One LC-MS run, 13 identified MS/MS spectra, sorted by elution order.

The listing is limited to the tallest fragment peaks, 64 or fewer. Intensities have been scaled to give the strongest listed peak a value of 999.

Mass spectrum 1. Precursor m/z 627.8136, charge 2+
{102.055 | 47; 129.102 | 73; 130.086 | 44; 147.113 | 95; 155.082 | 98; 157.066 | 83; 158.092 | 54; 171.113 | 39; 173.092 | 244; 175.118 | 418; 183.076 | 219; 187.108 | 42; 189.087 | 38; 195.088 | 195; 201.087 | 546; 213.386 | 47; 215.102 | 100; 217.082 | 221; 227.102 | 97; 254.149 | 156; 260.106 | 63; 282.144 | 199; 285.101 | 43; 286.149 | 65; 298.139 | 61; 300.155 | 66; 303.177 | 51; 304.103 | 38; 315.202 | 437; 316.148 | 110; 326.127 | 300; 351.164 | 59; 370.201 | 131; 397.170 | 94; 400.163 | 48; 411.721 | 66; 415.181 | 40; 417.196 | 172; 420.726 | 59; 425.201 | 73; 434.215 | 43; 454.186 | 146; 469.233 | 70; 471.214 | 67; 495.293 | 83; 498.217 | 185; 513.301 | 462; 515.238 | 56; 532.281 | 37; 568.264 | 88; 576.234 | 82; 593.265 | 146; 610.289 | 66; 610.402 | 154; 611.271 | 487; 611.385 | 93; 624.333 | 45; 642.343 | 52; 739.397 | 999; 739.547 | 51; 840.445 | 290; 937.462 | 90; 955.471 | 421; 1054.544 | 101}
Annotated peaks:
mz,ion
147.113,y1 +K
315.202,y3 +PA
513.301,y5 +PT
642.343,y6 +E
739.397,y7 +P
370.201,y7²⁺
840.445,y8 +T
420.726,y8²⁺
955.471,y9 +D
1054.544,y10 +V
201.087,b2 +EA
300.155,b3 +V
415.181,b4 +D
129.102,y1-H2O
130.086,y1-NH3
495.293,y5-H2O
624.333,y6-H2O
411.721,y8-H2O²⁺
937.462,y9-H2O
469.233,y9-H2O²⁺
183.076,b2-H2O
282.144,b3-H2O
397.170,b4-H2O
498.217,b5-H2O
102.055,a1
173.092,a2
171.113,int AV
187.108,int VD-CO
189.087,int DT-CO
215.102,int VD
217.082,int DT
227.102,int PE
298.139,int VDT-H2O
316.148,int VDT
425.201,int TPEP
Candidates, best first:
1. EAVDTPEPTPAK	near certain, 99%
Theoretical neutral mass: 1253.6139 Da

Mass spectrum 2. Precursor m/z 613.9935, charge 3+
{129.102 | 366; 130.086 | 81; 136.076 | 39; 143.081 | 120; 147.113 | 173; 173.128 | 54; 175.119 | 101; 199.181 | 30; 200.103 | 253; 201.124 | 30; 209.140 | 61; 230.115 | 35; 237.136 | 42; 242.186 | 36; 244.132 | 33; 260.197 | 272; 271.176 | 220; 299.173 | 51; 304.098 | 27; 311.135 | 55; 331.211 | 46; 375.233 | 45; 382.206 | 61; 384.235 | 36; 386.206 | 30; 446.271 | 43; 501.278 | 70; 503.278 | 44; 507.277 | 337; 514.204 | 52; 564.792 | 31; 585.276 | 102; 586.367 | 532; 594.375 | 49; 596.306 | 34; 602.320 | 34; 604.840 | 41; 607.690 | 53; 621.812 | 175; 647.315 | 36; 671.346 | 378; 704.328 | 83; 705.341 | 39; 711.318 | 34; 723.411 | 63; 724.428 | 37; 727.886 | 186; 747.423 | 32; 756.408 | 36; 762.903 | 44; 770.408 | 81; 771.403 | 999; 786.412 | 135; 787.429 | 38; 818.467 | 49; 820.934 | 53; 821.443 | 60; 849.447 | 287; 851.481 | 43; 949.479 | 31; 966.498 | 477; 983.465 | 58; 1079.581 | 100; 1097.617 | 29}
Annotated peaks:
mz,ion
175.119,y1 +R
375.233,y3 +TV
446.271,y4 +A
786.412,y8
507.277,y10²⁺ +AR
564.792,y11²⁺ +D
621.812,y12²⁺ +N
671.346,y13²⁺ +V
727.886,y14²⁺ +I
771.403,y15²⁺ +S
820.934,y16²⁺ +V
849.447,y17²⁺ +G
143.081,b2 +AA
200.103,b3 +G
299.173,b4 +V
386.206,b5 +S
596.306,b13-NH3²⁺
271.176,a4
173.128,int SI-CO
201.124,int SI
821.443,y16²⁺+i
Candidates, best first:
1. AAGVSIVNDARPGGEATVR	near certain, 99%
Theoretical neutral mass: 1838.9599 Da
Apparently also in the isolation window: RNLPIEGADLK (2+), giving y1 147.113, y2 260.197, b3 384.235, y5 503.278, b5 594.375, b6 723.411, b9 966.498, b10 1079.581

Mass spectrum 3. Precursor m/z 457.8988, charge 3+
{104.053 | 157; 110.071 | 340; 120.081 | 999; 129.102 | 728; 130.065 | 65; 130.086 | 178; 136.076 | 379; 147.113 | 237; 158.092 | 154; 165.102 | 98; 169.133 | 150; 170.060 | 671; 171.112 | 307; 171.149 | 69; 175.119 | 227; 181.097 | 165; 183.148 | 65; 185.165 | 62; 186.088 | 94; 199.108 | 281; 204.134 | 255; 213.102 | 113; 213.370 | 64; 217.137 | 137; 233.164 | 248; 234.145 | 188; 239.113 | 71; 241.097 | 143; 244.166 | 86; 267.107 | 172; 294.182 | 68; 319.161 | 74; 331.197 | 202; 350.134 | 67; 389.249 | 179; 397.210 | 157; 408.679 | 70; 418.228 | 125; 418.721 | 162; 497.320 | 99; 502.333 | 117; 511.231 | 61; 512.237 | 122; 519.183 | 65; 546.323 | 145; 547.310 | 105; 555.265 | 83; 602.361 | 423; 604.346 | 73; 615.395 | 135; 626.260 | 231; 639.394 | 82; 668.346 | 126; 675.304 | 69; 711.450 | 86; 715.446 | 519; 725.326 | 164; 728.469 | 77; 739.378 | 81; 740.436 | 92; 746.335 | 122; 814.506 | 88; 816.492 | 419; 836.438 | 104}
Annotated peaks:
mz,ion
175.119,y1 +R
555.265,y4 +EHN
668.346,y5 +L
739.378,y6 +A
836.438,y7 +P
418.721,y7²⁺
158.092,y1-NH3
233.164,a2
104.053,immonium M
110.071,immonium H
120.081,immonium F
Candidates, best first:
1. FLMGSPALEHNR	very likely, 90%
Theoretical neutral mass: 1370.6765 Da
Apparently also in the isolation window: HEMLDVVKVDGK (3+), giving y1 147.113, y2 204.134, b2 267.107, y3 319.161, y4 418.228, b4 511.231, y5 546.323, b5 626.260, b6 725.326

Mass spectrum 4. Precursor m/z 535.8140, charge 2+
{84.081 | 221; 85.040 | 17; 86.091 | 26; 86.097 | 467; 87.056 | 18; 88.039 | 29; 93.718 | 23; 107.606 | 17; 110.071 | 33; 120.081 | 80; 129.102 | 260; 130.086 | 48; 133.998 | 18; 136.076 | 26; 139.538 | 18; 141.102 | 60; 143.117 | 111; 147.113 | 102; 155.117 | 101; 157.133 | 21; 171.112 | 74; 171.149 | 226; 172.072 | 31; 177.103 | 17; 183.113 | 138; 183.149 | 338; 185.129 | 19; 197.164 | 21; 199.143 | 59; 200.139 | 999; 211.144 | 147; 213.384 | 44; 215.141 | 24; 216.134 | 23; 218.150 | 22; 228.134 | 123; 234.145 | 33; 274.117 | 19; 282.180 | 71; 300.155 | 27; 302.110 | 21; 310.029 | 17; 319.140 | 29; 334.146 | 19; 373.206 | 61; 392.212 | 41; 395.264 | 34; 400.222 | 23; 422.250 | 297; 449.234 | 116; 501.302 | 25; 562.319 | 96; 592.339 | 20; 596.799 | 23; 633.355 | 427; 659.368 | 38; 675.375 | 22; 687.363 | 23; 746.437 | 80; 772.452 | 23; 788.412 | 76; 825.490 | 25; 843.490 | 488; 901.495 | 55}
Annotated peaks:
mz,ion
147.113,y1 +K
234.145,y2 +S
392.212,y4 +SA
449.234,y5 +G
562.319,y6 +L
633.355,y7 +A
746.437,y8 +I
843.490,y9 +P
422.250,y9²⁺
228.134,b2 +NI
129.102,y1-H2O
130.086,y1-NH3
216.134,y2-H2O
825.490,y9-H2O
87.056,a1
200.139,a2
143.117,int LG-CO
157.133,int IA-CO
171.112,int LG
183.149,int IP-CO
185.129,int IA
211.144,int IP
282.180,int PIA
395.264,int IPIA
84.081,immonium K-NH3
86.097,immonium L/I
Candidates, best first:
1. NIPIALGSASK	near certain, 99%
Theoretical neutral mass: 1069.6132 Da
Apparently also in the isolation window: VVNGFDAITADKPEK (3+), giving b2 199.143, y3 373.206, y4 501.302, y6 687.363, y7 788.412, y8 901.495

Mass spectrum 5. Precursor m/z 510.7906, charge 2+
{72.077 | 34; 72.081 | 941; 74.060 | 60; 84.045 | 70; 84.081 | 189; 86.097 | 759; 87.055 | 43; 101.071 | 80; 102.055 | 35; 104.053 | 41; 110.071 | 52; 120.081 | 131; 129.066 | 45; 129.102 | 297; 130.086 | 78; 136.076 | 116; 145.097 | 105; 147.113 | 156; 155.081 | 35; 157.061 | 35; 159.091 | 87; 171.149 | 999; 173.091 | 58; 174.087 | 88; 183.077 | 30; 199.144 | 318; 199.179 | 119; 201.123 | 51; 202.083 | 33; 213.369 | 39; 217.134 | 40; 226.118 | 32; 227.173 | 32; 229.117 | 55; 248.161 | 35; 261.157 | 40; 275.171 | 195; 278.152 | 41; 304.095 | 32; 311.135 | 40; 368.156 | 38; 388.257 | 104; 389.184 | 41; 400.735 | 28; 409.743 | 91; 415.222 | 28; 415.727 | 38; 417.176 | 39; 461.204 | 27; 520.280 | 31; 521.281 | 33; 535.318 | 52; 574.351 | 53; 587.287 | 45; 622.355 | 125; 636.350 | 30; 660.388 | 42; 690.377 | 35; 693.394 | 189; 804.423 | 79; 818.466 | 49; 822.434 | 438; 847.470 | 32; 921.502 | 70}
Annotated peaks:
mz,ion
147.113,y1 +K
275.171,y3 +GA
388.257,y4 +L
535.318,y5 +F
622.355,y6 +S
693.394,y7 +A
822.434,y8 +E
921.502,y9 +V
199.144,b2 +VV
129.102,y1-H2O
130.086,y1-NH3
201.123,y2-NH3
804.423,y8-H2O
171.149,a2
101.071,int GA-CO
129.066,int GA
229.117,int VE
261.157,int FL
72.081,immonium V
84.045,immonium E-H2O
84.081,immonium K-NH3
86.097,immonium L/I
102.055,immonium E
120.081,immonium F
Candidates, best first:
1. VVEASFLGAK	near certain, 99%
Theoretical neutral mass: 1019.5651 Da

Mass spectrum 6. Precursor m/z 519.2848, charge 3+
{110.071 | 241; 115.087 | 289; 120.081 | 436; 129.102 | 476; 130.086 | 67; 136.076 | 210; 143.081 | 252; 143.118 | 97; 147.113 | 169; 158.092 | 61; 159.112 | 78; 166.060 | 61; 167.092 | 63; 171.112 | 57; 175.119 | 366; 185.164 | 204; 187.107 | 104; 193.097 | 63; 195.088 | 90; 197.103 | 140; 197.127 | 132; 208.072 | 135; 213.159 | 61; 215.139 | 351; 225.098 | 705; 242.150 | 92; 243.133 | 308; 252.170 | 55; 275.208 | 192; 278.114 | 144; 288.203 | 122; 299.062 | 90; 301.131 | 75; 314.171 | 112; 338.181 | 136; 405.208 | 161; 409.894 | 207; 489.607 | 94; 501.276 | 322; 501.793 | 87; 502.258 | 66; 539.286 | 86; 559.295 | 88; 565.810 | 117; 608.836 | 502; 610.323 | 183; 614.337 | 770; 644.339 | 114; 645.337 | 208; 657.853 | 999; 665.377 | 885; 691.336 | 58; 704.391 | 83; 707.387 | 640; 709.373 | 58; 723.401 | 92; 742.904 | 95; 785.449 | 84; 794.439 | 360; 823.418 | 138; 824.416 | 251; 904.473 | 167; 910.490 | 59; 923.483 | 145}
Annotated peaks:
mz,ion
175.119,y1 +R
405.208,y3 +TE
565.810,y9²⁺
614.337,y10²⁺ +P
657.853,y11²⁺ +S
707.387,y12²⁺ +V
742.904,y13²⁺ +A
143.081,b2 +AA
242.150,b3 +V
158.092,y1-NH3
115.087,a2
Candidates, best first:
1. AAVSPELVIRDTER	near certain, 99%
Theoretical neutral mass: 1554.8366 Da

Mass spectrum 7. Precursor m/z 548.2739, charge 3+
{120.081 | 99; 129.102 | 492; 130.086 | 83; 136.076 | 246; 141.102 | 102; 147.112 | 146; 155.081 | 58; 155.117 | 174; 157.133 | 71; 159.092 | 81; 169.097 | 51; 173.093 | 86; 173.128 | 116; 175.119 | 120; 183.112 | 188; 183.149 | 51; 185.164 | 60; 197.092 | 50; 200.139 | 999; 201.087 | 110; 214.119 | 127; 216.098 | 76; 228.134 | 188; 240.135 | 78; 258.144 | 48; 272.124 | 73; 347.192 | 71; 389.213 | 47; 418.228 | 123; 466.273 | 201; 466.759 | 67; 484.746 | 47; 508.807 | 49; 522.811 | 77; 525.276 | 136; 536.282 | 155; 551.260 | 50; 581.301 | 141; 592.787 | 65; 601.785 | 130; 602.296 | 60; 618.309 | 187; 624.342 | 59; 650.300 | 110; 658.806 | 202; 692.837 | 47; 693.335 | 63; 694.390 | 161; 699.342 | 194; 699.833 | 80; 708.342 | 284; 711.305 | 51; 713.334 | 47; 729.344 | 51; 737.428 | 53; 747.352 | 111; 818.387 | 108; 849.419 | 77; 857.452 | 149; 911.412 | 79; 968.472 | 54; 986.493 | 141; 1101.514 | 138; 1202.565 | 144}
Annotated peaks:
mz,ion
147.112,y1 +K
466.273,y3 +RY
581.301,y4 +D
694.390,y5 +I
857.452,y6 +Y
986.493,y7 +E
1101.514,y8 +D
551.260,y8²⁺
1202.565,y9 +T
601.785,y9²⁺
658.806,y10²⁺ +N
708.342,y11²⁺ +V
228.134,b2 +NI
129.102,y1-H2O
130.086,y1-NH3
968.472,y7-H2O
484.746,y7-H2O²⁺
592.787,y9-H2O²⁺
650.300,y10-NH3²⁺
699.342,y11-H2O²⁺
699.833,y11-NH3²⁺
200.139,a2
214.119,int VN
216.098,int NT
136.076,immonium Y
Candidates, best first:
1. NIVNTDEYIDRYK	near certain, 99%
Theoretical neutral mass: 1641.7999 Da

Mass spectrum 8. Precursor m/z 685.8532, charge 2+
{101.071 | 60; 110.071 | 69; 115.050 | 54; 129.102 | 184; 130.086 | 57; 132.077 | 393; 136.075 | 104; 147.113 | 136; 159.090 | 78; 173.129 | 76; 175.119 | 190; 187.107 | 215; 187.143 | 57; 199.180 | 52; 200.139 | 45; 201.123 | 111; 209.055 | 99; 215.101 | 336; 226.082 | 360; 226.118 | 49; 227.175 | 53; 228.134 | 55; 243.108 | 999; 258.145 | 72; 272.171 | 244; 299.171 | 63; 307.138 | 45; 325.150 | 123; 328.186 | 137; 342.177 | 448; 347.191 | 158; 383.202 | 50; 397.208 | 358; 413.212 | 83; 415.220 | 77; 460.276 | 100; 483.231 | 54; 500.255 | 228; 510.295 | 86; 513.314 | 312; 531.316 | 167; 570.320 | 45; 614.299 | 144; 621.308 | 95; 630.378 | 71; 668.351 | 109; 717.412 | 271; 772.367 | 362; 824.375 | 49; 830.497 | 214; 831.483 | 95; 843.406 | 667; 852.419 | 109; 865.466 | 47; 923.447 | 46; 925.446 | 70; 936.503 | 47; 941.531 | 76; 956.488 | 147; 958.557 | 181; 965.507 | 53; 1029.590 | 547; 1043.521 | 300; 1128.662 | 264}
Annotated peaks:
mz,ion
175.119,y1 +R
500.255,y4 +PNN
614.299,y5 +N
772.367,y7 +SA
843.406,y8 +A
956.488,y9 +I
1043.521,y10 +S
215.101,b2 +DV
328.186,b3 +I
415.220,b4 +S
483.231,y4-NH3
397.208,b4-H2O
510.295,b5-H2O
187.107,a2
Candidates, best first:
1. DVISIASANPNNR	near certain, 99%
Theoretical neutral mass: 1369.6950 Da
Apparently also in the isolation window: NQVAQLSVAIAEK (2+), giving y1 147.113, b2 243.108, b3 342.177, y3 347.191, b4 413.212, y4 460.276, y5 531.316, y6 630.378, y7 717.412, y8 830.497, y9 958.557, y10 1029.590, y11 1128.662

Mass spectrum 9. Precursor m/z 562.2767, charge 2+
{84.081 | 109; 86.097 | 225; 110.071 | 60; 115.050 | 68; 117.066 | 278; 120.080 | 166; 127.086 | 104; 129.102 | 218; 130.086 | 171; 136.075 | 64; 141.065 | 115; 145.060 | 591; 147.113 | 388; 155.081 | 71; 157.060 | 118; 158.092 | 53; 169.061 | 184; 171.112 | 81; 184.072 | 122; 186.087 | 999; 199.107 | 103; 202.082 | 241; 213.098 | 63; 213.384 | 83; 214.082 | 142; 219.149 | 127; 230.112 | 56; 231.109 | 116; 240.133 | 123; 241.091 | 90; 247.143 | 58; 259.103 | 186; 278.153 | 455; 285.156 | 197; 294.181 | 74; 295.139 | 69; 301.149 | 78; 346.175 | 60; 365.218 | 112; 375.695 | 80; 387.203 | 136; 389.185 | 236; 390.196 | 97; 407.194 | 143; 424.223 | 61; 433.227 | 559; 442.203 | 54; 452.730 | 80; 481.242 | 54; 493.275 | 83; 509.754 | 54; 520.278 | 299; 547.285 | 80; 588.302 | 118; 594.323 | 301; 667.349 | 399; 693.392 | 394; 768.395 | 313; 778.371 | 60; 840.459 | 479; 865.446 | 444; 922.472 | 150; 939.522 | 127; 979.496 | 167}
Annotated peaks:
mz,ion
147.113,y1 +K
278.153,y2 +M
407.194,y3 +E
520.278,y4 +L
667.349,y5 +F
768.395,y6 +T
865.446,y7 +P
433.227,y7²⁺
922.472,y8 +G
979.496,y9 +G
145.060,b2 +SG
202.082,b3 +G
259.103,b4 +G
129.102,y1-H2O
130.086,y1-NH3
389.185,y3-H2O
375.695,y6-H2O²⁺
424.223,y7-H2O²⁺
452.730,y8-H2O²⁺
481.242,y9-H2O²⁺
509.754,y10-H2O²⁺
184.072,b3-H2O
241.091,b4-H2O
117.066,a2
231.109,a4
115.050,int GG
127.086,int GP-CO
155.081,int GP
171.112,int PT-CO
199.107,int PT
346.175,int PTF
588.302,int PTFLE
84.081,immonium K-NH3
86.097,immonium L/I
120.080,immonium F
Candidates, best first:
1. SGGGPTFLEMK	near certain, 99%
Theoretical neutral mass: 1122.5379 Da
Apparently also in the isolation window: ANVFVTQAFK (2+), giving b2 186.087, b3 285.156, y2 294.181, y3 365.218, y4 493.275, y5 594.323, y6 693.392, y7 840.459, y8 939.522

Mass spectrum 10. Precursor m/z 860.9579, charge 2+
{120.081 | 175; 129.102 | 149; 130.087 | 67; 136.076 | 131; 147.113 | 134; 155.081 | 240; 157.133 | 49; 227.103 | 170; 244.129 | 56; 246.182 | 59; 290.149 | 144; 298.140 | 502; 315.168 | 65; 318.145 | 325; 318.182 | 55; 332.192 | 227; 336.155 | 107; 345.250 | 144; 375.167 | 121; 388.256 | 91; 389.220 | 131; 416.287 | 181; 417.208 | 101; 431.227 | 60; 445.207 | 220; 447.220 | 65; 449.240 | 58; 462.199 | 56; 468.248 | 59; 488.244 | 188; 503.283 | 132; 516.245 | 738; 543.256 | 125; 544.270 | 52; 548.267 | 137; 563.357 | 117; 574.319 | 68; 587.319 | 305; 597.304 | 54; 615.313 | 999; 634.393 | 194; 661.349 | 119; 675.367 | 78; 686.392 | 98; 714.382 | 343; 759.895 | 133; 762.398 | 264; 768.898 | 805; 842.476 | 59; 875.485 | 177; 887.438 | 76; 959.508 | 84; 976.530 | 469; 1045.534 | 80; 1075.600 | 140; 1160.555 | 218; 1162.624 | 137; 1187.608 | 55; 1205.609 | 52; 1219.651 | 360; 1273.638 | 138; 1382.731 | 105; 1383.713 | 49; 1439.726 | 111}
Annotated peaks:
mz,ion
147.113,y1 +K
332.192,y3 +GQ
447.220,y4 +D
548.267,y5 +T
661.349,y6 +L
762.398,y7 +T
875.485,y8 +L
976.530,y9 +T
1075.600,y10 +V
1162.624,y11 +S
1219.651,y12 +G
1439.726,y14 +GY
768.898,y15²⁺ +P
129.102,y1-H2O
130.087,y1-NH3
315.168,y3-NH3
759.895,y15-H2O²⁺
157.133,a2
244.129,int GSV
318.145,int PGY
375.167,int PGYG
462.199,int PGYGS
136.076,immonium Y
Candidates, best first:
1. LAPGYGSVTLTLTDGQK	near certain, 99%
Theoretical neutral mass: 1719.9043 Da

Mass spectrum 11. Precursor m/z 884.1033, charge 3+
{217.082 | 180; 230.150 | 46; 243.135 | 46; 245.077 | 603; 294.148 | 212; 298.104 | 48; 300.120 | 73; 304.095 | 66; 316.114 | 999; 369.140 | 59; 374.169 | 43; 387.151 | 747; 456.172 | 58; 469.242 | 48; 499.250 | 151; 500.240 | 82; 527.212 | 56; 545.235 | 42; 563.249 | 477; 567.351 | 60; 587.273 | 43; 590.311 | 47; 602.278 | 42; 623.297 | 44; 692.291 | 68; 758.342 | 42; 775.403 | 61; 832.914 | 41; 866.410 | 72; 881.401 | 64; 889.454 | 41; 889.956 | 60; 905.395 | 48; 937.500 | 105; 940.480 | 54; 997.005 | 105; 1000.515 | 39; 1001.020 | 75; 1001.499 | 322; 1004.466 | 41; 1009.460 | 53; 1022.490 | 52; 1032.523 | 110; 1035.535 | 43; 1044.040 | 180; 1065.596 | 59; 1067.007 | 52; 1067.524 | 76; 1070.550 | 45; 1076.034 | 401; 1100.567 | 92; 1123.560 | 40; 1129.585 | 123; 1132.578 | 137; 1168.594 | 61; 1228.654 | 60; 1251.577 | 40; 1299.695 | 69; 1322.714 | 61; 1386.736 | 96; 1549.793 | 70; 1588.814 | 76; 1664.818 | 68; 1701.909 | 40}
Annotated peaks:
mz,ion
294.148,y2 +M[Oxidation]K
563.249,y5 +PGD
692.291,y6 +E
1001.499,y9 +PVL
1129.585,y10 +K
1228.654,y11 +V
1299.695,y12 +A
1386.736,y13 +S
1549.793,y14 +Y
775.403,y14²⁺
1664.818,y15 +D
832.914,y15²⁺
889.454,y16²⁺ +L
997.005,y18²⁺ +NT
1032.523,y19²⁺ +A
1076.034,y20²⁺ +S
1132.578,y21²⁺ +I
245.077,b2 +DE
316.114,b3 +A
387.151,b4 +A
500.240,b5 +I
587.273,b6 +S
230.150,y2-CH4SO
499.250,y5-CH4SO
545.235,y5-H2O
937.500,y9-CH4SO
1065.596,y10-CH4SO
1000.515,y19-CH4SO²⁺
1044.040,y20-CH4SO²⁺
1067.524,y20-NH3²⁺
1123.560,y21-H2O²⁺
298.104,b3-H2O
369.140,b4-H2O
1035.535,b20-H2O²⁺
217.082,a2
243.135,int LE
374.169,int SANT
889.956,y16²⁺+i
1001.020,y19-CH4SO²⁺+i
Candidates, best first:
1. DEAAISANTLDYSAVKPVLEPGDM[Oxidation]K	near certain, 99%
Theoretical neutral mass: 2649.2844 Da

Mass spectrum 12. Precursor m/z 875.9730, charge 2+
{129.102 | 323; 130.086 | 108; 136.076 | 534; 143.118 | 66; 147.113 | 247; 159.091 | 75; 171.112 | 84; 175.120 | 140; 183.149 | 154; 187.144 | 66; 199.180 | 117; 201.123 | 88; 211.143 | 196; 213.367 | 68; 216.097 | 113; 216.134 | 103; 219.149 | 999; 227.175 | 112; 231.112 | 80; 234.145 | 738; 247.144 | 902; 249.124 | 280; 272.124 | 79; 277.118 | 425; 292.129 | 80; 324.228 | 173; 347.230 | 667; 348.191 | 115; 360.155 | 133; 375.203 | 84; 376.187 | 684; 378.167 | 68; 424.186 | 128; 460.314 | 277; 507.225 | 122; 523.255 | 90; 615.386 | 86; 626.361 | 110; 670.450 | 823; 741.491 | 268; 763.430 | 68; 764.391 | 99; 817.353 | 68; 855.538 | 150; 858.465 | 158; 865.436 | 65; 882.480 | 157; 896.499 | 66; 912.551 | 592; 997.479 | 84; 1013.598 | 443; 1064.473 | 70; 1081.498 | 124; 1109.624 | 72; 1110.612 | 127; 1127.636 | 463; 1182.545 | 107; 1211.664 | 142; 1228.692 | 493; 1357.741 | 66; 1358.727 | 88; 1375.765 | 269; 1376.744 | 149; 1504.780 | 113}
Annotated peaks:
mz,ion
147.113,y1 +K
234.145,y2 +S
347.230,y3 +I
460.314,y4 +I
670.450,y6 +PL
741.491,y7 +A
855.538,y8 +N
912.551,y9 +G
1013.598,y10 +T
1127.636,y11 +N
1228.692,y12 +T
1375.765,y13 +F
247.144,b2 +VF
376.187,b3 +E
523.255,b4 +F
1081.498,b10
129.102,y1-H2O
130.086,y1-NH3
216.134,y2-H2O
1109.624,y11-H2O
1110.612,y11-NH3
1211.664,y12-NH3
1357.741,y13-H2O
1358.727,y13-NH3
1064.473,b10-NH3
219.149,a2
348.191,a3
183.149,int PL-CO
199.180,int LI-CO
201.123,int IS
211.143,int PL
216.097,int TN
227.175,int LI
231.112,int FT-H2O
249.124,int FT
277.118,int FE
324.228,int PLI
360.155,int EFT-H2O
378.167,int EFT
424.186,int FEF
Candidates, best first:
1. VFEFTNTGNAPLIISK	near certain, 99%
Theoretical neutral mass: 1749.9301 Da

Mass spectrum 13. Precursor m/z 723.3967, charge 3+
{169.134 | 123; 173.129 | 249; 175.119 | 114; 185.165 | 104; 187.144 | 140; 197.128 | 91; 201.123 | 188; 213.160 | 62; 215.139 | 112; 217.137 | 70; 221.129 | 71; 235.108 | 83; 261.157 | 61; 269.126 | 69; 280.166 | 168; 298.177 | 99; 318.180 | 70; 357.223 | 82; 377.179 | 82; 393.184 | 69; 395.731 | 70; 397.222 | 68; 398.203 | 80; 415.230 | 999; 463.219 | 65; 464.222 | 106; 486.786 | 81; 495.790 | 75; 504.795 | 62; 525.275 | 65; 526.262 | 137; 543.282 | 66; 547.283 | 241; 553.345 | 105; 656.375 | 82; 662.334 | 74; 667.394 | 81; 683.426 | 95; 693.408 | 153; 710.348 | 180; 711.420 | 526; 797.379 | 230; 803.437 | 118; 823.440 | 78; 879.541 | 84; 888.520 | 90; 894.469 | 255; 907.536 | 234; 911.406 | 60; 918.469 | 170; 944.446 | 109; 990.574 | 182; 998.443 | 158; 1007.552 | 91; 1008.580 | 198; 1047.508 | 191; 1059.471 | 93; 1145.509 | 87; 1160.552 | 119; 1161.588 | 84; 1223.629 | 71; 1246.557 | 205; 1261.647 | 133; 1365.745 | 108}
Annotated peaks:
mz,ion
261.157,y2 +NK
318.180,y3 +G
415.230,y4 +P
543.282,y5 +Q
656.375,y6 +L
803.437,y7 +F
918.469,y8 +D
1047.508,y9 +E
1261.647,y11 +TI
357.223,b3 +RVT
553.345,b5 +PV
711.420,b7 +GT
907.536,b9 +PV
1008.580,b10 +T
504.795,b10²⁺
1365.745,b13 +IED
397.222,y4-H2O
398.203,y4-NH3
526.262,y5-NH3
693.408,b7-H2O
395.731,b8-H2O²⁺
990.574,b10-H2O
495.790,b10-H2O²⁺
879.541,a9
169.134,int PV-CO
173.129,int VT-CO
187.144,int TI-CO
197.128,int PV
201.123,int VT
215.139,int TI
269.126,int PGN
280.166,int VTP-H2O
298.177,int VTP
Candidates, best first:
1. RVTPVGTPVTIEDFLQPGNK	near certain, 99%
Theoretical neutral mass: 2167.1637 Da

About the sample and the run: Source organism: Maribacter sp. MAR_2009_72. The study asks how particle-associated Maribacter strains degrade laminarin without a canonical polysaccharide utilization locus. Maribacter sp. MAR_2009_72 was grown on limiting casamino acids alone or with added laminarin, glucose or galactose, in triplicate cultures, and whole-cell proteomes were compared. Sample details: strain: MAR_2009_72 (DSM 29384); material: cells; medium: HaHa_100V with 0.3 g/L casamino acids; treatment: galactose; dose: 2 g/L; time: harvest at OD600 0.25. For digestion, trypsin was used. Spectra were acquired by HCD fragmentation; the instrument was Q Exactive HF.